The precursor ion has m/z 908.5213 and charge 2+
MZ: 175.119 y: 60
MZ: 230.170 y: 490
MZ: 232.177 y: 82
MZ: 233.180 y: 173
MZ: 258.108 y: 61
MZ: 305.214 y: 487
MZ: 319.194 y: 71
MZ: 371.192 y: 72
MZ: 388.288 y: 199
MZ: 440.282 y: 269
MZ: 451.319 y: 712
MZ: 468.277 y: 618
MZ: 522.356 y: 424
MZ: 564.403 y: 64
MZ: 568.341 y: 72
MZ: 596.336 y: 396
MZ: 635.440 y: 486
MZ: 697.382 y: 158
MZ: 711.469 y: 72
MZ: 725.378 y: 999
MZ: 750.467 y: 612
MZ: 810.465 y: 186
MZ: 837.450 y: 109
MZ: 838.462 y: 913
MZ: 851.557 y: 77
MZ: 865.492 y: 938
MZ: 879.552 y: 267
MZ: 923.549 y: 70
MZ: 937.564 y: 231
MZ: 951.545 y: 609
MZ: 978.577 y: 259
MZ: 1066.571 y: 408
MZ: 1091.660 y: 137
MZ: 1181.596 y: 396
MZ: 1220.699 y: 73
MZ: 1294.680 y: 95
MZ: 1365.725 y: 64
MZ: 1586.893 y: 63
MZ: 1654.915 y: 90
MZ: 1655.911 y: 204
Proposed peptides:
#1 [TMTpro]-YQELIN[Deamidated]DIAK[TMTpro] | 99%
Modifications: a TMTpro tag on the N-terminus, deamidation on N6 and a TMTpro tag on K10
Chemical formula: C70[13C]14H136N14[15N]4O25
Mass error: +0.3 ppm
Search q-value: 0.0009
Protein match: Ras GTPase-activating-like protein IQGAP1 (Iqgap1, Q9JKF1)
Observed mass: 1815.028 Da
Peak labels:
MZ: 175.119 y: 60 label: ?
MZ: 230.170 y: 490 label: ?
MZ: 232.177 y: 82 label: ?
MZ: 233.180 y: 173 label: ?
MZ: 258.108 y: 61 label: QE internal
MZ: 305.214 y: 487 label: tag ion
MZ: 319.194 y: 71 label: ?
MZ: 371.192 y: 72 label: QEL internal
MZ: 388.288 y: 199 label: ?
MZ: 440.282 y: 269 label: a1
MZ: 451.319 y: 712 label: y1
MZ: 468.277 y: 618 label: b1
MZ: 522.356 y: 424 label: y2
MZ: 564.403 y: 64 label: ?
MZ: 568.341 y: 72 label: a2
MZ: 596.336 y: 396 label: b2
MZ: 635.440 y: 486 label: y3
MZ: 697.382 y: 158 label: a3
MZ: 711.469 y: 72 label: ?
MZ: 725.378 y: 999 label: b3
MZ: 750.467 y: 612 label: y4
MZ: 810.465 y: 186 label: a4
MZ: 837.450 y: 109 label: ?
MZ: 838.462 y: 913 label: b4
MZ: 851.557 y: 77 label: ?
MZ: 865.492 y: 938 label: y5
MZ: 879.552 y: 267 label: ?
MZ: 923.549 y: 70 label: a5
MZ: 937.564 y: 231 label: ?
MZ: 951.545 y: 609 label: b5
MZ: 978.577 y: 259 label: y6
MZ: 1066.571 y: 408 label: b6
MZ: 1091.660 y: 137 label: y7
MZ: 1181.596 y: 396 label: b7
MZ: 1220.699 y: 73 label: y8
MZ: 1294.680 y: 95 label: b8
MZ: 1365.725 y: 64 label: b9
MZ: 1586.893 y: 63 label: ?
MZ: 1654.915 y: 90 label: ?
MZ: 1655.911 y: 204 label: ?

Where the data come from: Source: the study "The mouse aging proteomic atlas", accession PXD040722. Material from Mus musculus was analysed. The sample: strain: C57BL/6J; genotype: wild type; mixed in run: ages 6, 15, 24 and 30 months. Cleavage enzyme: trypsin. The experiment used Orbitrap Fusion Lumos as its mass spectrometer.